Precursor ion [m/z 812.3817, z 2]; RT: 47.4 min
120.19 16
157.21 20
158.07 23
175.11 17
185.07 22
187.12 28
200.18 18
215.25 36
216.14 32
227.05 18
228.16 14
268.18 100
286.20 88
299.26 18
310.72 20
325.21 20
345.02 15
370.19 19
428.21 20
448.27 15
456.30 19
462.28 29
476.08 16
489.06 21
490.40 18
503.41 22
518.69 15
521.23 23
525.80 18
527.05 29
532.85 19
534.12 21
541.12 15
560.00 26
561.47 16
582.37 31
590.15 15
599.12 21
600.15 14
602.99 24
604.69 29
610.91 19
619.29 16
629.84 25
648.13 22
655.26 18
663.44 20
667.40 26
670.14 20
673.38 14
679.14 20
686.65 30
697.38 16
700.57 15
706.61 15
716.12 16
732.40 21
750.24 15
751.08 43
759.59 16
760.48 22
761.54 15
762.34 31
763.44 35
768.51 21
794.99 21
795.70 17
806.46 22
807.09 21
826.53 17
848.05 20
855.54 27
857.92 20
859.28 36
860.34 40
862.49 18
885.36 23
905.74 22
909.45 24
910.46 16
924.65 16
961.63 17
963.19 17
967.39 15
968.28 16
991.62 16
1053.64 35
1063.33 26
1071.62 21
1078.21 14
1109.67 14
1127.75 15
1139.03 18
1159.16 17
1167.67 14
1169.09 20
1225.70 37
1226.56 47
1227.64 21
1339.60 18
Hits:
1. AITIGDSGFNQNC[Carbamidomethyl]AR (secure, 99%)
PTMs: carbamidomethylation on C13
Error: +1.1 ppm
Intensity explained: 20%
Backbone bonds with an ion: 8 of 14
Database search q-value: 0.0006
Observed mass: 1622.749 Da
Residues the ladder does not order: A1-I2, S7-G8, N10-A14
Peak labels: {"Imm-F": 120.19, "a2": 157.21, "y1": 175.11, "b2": 185.07, "b3-H2O": 268.18, "b3": 286.20, "b5": 456.30, "b8-H2O": 697.38, "y6": 762.34, "b9": 862.49, "y7": 909.45, "y7 iso1": 910.46, "y9": 1053.64, "y11": 1225.70}

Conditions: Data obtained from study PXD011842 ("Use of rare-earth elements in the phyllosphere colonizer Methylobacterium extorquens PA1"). The sample was taken from Methylorubrum extorquens PA1. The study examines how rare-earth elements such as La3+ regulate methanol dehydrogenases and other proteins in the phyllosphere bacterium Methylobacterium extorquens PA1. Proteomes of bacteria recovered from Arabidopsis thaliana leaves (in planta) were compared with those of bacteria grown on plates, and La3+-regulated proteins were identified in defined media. Conditions of this sample: strain: PA1; material: bacterial cells. Enzyme used for proteolysis: trypsin. Mass spectrometer: Orbitrap Fusion. Fragmentation method: HCD. Fragments were measured at unit resolution, so match them within 0.5 m/z.